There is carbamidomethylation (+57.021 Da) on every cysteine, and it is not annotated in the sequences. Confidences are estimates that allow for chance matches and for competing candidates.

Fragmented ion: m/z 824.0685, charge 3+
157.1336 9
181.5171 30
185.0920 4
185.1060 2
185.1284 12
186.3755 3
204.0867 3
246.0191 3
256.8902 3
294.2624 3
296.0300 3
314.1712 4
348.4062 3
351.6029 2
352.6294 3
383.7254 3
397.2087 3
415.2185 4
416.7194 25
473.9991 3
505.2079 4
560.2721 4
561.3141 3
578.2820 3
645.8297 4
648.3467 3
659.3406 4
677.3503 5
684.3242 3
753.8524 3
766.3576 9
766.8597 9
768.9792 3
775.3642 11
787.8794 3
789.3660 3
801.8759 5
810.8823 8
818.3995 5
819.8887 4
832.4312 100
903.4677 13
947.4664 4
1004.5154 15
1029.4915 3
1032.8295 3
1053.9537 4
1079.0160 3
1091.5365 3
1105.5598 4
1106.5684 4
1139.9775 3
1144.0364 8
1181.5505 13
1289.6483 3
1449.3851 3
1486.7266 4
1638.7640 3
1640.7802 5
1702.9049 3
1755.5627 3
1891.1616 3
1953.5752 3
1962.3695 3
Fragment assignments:
* 561.3141 = y4+
* 648.3467 = y5+
* 832.4312 = y7+
* 416.7194 = y7++
* 903.4677 = y8+
* 1004.5154 = y9+
* 1105.5598 = y10+
* 1289.6483 = y12+
* 1079.0160 = y19++
* 185.1284 = b2+
* 314.1712 = b3+
* 415.2185 = b4+
* 578.2820 = b5+
* 677.3503 = b6+
* 1181.5505 = b10+
* 1638.7640 = b15+
* 819.8887 = b15++
* 397.2087 = b4-H2O+
* 560.2721 = b5-H2O+
* 659.3406 = b6-H2O+
* 775.3642 = b14-H2O++
* 810.8823 = b15-H2O++
* 157.1336 = a2+
* 818.3995 = parent-NH3+++
* 185.0920 = PS internal
* 505.2079 = KTDC internal
* 1106.5684 = y10+ iso1
Potential peptides:
#1 ALETYVKTDCPSTTAPSSTVWR (confidence 99%)
Modified residues: only the fixed ones
Molecular formula: C107H168N28O37S
Precursor mass error: -0.4 ppm
Explained intensity: 64%
Source protein: Uncharacterized protein (CHLRE_01g010400v5, A8HP72)
Species: Chlamydomonas reinhardtii
Precursor neutral mass: 2469.184 Da

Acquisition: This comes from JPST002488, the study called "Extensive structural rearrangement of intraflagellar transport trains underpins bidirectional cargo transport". The material is from Chlamydomonas reinhardtii. The sample: strain: CC-4422 (dhc1b-3, mt+); genotype: dhc1b-3 temperature-sensitive dynein-2 heavy chain mutant; material: cilia; treatment: 34 °C for 10 hours, in situ DSSO cross-linking; medium: Tris-acetate-phosphate (TAP); extract: DSSO cross-linked peptides, size exclusion chromatography fraction; fraction: SEC C4. The protease here was trypsin. Instrument for these spectra: Orbitrap Eclipse.